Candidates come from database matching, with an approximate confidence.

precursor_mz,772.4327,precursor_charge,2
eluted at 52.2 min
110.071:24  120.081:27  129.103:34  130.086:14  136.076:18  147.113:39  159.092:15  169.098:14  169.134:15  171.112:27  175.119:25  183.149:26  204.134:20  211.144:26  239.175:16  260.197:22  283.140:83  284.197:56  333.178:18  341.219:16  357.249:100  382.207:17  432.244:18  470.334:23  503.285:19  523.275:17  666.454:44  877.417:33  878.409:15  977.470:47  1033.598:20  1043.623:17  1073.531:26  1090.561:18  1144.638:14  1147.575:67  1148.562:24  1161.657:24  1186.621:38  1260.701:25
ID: LGLLGLSNC[Carbamidomethyl]LAVEGK - secure, 99%
Mods: carbamidomethylation on C9
Calculated mass: 1542.8440 Da
Share of listed intensity explained: 37%
Bonds covered: 10 of 14
Observed mass: 1542.851 Da
Order not fixed by the main ion series: L1-G2, S7-L10
Ion assignments: 129.103 = y1-H2O; 130.086 = y1-NH3; 147.113 = y1; 171.112 = b2; 204.134 = y2; 284.197 = b3; 333.178 = y3; 341.219 = int(GLLG); 432.244 = y4; 503.285 = y5; 977.470 = y9; 1073.531 = y10-NH3; 1090.561 = y10; 1147.575 = y11

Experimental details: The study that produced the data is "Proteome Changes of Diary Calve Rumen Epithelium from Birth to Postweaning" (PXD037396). The sample material stems from Bos taurus. Experimental condition: strain: Holstein; material: rumen epithelium. Digestion of the proteins employed trypsin. The instrument in this experiment was Q Exactive HF; ions were fragmented by HCD.